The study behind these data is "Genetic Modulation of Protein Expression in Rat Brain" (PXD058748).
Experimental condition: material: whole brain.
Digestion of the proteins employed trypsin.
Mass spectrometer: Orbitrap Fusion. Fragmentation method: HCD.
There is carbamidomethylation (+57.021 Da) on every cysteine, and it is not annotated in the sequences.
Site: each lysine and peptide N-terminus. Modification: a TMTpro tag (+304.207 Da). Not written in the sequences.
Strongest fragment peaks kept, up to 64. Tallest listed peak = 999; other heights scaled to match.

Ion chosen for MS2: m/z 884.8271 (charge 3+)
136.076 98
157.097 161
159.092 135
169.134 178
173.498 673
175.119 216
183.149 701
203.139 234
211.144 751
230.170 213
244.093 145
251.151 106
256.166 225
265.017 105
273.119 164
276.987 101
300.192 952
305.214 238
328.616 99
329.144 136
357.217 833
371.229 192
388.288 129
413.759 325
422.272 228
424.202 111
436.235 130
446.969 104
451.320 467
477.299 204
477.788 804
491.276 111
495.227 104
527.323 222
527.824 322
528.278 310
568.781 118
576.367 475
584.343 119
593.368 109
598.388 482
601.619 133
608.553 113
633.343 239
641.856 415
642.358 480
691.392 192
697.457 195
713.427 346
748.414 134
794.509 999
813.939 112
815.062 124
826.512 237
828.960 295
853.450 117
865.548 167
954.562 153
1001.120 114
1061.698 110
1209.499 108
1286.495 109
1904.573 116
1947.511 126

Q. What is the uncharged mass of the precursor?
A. 2651.459 Da; that is (m/z − 1.00728) times 3.

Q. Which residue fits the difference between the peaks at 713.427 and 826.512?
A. The gap amounts to 113.085; the matching residue is leucine or isoleucine (L/I) at residue mass 113.084.

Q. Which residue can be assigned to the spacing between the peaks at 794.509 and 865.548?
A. Taking the difference yields 71.039, in agreement with alanine (A), residue mass 71.037.

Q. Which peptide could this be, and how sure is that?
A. ATVHIQVNDVNEYAPVFK [very high]

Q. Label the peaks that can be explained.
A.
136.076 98 Imm-Y
157.097 161 ?
159.092 135 ?
169.134 178 ?
173.498 673 ?
175.119 216 ?
183.149 701 ?
203.139 234 ?
211.144 751 ?
230.170 213 ?
244.093 145 int NE
251.151 106 int HI
256.166 225 ?
265.017 105 ?
273.119 164 ?
276.987 101 ?
300.192 952 ?
305.214 238 cleaved tag
328.616 99 ?
329.144 136 int VND
357.217 833 b4^2
371.229 192 ?
388.288 129 ?
413.759 325 b5^2
422.272 228 ?
424.202 111 ?
436.235 130 ?
446.969 104 ?
451.320 467 y1
477.299 204 b2
477.788 804 b6^2
491.276 111 ?
495.227 104 ?
527.323 222 b7^2
527.824 322 ?
528.278 310 ?
568.781 118 ?
576.367 475 b3
584.343 119 b8^2
593.368 109 ?
598.388 482 y2
601.619 133 ?
608.553 113 ?
633.343 239 b9-17^2
641.856 415 b9^2
642.358 480 b9^2+i
691.392 192 b10^2
697.457 195 y3
713.427 346 b4
748.414 134 b11^2
794.509 999 y4
813.939 112 ?
815.062 124 ?
826.512 237 b5
828.960 295 ?
853.450 117 ?
865.548 167 y5
954.562 153 b6
1001.120 114 ?
1061.698 110 ?
1209.499 108 ?
1286.495 109 ?
1904.573 116 ?
1947.511 126 ?

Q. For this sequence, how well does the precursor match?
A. Calc. m/z 884.8262, error +1.0 ppm.

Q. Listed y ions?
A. y1, y2, y3, y4 and y5.

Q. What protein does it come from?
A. Calsyntenin-1 (Clstn1, Q6Q0N0), residues 138 to 155.

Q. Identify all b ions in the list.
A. b2, b3, b4, b5, b6, b7, b8, b9, b10 and b11.